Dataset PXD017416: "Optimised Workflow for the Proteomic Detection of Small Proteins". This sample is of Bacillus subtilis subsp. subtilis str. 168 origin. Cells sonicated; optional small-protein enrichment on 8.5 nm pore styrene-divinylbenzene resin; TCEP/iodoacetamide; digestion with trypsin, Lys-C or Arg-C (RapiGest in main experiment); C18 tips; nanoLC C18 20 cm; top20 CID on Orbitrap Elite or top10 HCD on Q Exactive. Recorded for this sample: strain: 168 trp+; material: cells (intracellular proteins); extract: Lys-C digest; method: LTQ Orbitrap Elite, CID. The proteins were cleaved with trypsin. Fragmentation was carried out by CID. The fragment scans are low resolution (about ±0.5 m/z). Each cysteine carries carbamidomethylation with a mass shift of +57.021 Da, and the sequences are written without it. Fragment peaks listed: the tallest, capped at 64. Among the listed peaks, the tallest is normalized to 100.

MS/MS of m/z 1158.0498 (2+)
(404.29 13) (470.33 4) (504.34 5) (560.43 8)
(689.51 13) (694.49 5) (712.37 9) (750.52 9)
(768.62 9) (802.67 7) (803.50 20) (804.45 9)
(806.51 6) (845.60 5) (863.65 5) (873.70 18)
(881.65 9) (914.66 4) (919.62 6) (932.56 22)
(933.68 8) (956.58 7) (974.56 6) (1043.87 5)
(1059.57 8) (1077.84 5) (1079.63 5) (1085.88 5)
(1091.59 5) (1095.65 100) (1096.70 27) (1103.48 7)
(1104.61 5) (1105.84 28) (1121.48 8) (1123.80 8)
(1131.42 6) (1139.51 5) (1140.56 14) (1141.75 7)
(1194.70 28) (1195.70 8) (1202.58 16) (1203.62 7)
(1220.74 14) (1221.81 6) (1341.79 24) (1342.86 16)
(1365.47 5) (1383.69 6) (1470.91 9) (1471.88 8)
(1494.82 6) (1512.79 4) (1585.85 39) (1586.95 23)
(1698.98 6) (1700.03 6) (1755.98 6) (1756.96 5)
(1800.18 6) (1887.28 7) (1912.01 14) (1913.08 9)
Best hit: unidentified